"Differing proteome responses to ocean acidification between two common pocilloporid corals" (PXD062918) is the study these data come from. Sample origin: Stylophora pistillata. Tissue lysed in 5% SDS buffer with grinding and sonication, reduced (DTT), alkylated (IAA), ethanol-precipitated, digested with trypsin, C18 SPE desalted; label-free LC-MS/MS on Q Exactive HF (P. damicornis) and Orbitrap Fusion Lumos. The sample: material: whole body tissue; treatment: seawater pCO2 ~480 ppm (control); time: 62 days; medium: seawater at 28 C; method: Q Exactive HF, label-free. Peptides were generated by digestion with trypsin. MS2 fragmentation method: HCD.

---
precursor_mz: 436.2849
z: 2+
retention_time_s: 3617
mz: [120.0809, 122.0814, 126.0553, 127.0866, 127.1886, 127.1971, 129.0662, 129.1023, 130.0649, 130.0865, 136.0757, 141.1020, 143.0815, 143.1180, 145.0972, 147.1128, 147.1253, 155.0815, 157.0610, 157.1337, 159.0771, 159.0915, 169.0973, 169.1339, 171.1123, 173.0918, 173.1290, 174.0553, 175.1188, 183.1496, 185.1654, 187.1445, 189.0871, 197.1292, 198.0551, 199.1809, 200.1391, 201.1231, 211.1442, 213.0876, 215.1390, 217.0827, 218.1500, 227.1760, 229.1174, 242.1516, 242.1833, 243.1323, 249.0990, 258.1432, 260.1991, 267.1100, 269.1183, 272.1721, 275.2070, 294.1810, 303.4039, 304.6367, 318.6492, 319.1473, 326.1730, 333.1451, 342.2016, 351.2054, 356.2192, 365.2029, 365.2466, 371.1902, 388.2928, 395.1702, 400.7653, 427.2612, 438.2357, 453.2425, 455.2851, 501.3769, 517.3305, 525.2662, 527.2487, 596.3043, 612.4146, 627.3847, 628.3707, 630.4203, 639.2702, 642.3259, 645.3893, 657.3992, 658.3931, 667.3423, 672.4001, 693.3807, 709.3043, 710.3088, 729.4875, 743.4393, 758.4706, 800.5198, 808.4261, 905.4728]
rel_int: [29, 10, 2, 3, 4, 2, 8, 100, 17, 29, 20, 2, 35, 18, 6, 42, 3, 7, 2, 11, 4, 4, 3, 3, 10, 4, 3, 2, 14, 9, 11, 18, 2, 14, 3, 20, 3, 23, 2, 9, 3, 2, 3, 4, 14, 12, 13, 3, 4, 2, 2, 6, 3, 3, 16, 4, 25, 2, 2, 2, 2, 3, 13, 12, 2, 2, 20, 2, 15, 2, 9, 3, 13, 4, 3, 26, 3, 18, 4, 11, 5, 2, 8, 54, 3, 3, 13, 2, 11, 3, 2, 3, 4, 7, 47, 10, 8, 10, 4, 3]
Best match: AAVELIKK (0.50) or AAVELLKK (0.50)
Observed mass: 870.555 Da
Annotated peaks under the best match:
- y(1), 147.1128
- y(2), 275.2070
- y(3), 388.2928
- y(4), 501.3769
- y(5), 630.4203
- y(6), 729.4875
- y(6)++, 365.2466
- y(7), 800.5198
- y(7)++, 400.7653
- b(2), 143.0815
- b(3), 242.1516
- b(4), 371.1902
- y(1)-H2O, 129.1023
- y(1)-NH3, 130.0865
- y(5)-H2O, 612.4146
- VEL internal, 342.2016
- ELI internal, 356.2192
- VELI internal, 455.2851